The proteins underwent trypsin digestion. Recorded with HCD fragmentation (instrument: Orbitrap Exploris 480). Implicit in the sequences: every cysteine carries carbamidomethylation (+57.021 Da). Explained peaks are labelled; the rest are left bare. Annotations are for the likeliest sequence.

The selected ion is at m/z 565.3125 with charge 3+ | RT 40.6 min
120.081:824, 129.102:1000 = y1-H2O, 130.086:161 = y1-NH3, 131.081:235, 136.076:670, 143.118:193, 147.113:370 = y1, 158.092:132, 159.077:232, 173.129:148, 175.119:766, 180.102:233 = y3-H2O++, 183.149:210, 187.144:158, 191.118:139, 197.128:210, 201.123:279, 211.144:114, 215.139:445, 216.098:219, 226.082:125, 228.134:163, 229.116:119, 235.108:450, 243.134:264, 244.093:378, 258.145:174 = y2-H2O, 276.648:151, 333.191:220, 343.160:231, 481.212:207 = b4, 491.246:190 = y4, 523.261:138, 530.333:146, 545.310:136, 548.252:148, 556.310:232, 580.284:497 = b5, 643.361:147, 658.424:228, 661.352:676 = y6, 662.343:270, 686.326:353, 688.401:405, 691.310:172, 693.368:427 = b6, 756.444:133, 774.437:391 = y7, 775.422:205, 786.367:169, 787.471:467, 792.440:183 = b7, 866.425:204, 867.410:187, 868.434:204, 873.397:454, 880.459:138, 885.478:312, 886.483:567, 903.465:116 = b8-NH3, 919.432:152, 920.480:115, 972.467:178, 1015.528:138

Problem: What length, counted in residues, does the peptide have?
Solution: Residue count: 15.

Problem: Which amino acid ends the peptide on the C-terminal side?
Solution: Lysine (K)

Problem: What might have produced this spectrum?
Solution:
#1 TQHNVLVQLGINTEK, probability 99%